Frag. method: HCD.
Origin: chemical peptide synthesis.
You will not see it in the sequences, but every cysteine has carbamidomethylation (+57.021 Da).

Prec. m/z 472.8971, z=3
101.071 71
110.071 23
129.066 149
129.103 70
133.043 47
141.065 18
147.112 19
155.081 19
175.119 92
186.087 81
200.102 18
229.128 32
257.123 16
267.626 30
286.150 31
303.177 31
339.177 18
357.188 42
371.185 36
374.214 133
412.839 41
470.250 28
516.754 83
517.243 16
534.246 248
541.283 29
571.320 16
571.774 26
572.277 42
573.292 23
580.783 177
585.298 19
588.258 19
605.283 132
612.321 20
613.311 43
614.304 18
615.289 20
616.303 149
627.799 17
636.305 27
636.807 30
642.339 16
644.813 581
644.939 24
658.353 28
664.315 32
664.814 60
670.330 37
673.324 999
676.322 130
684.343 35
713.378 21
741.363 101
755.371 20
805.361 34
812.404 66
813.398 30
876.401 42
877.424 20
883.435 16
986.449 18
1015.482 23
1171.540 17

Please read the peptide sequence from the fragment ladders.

Charge 3+ and m/z 472.8971 put the neutral mass of the precursor at 1415.669 Da.

The y ladder begins at 19.018 (water plus a proton) and is read from the C-terminus:
y1 175.119: +156.101 = R
y2 303.177: +128.058 = Q
y3 374.214: +71.037 = A
y4 534.246: +160.032 = C(+57.02)
y5 605.283: +71.037 = A
y6 676.322: +71.039 = A
y7 805.361: +129.039 = E
y8 876.401: +71.040 = A
End of the y ladder to MH+: 540.28 = a gap, left open

b fragments, read from the N-terminus, starting with one proton (1.007):
b? 129.066: +128.059 = maybe Q, or A + G; order not shown
b? 186.087: +57.021 = G
b? 257.123: +71.036 = A
b? 541.283: +284.160 = maybe Q + R; order not shown
b? 612.321: +71.038 = A
b? 741.363: +129.042 = E
b? 812.404: +71.041 = A
b? 883.435: +71.031 = A

These singly charged ions give only part of the sequence: {128.059}GA{284.160}AEAACAQR.

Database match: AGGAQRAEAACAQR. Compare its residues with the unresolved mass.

128.059: AG, 128.059 by calculation
284.160: QR, 284.160 by calculation
Its calculated mass is 1415.669 Da, and the precursor gives 1415.669.

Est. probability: 99%
Annotated peaks: [(175.119, "y1"), (303.177, "y2"), (374.214, "y3"), (534.246, "y4"), (267.626, "y4^2"), (605.283, "y5"), (676.322, "y6"), (805.361, "y7"), (876.401, "y8"), (516.754, "y9^2"), (580.783, "y10^2"), (616.303, "y11^2"), (644.813, "y12^2"), (673.324, "y13^2"), (129.066, "b2"), (186.087, "b3"), (257.123, "b4"), (541.283, "b6"), (612.321, "b7"), (741.363, "b8"), (371.185, "b8^2"), (812.404, "b9"), (883.435, "b10"), (286.150, "y2-17"), (357.188, "y3-17"), (588.258, "y5-17"), (1015.482, "y9-17"), (571.774, "y10-18^2"), (636.305, "y12-17^2"), (664.315, "y13-18^2"), (664.814, "y13-17^2"), (101.071, "a2"), (229.128, "a4"), (200.102, "internal AQ"), (133.043, "imm C(cam)"), (636.807, "y12-17^2 M+1")]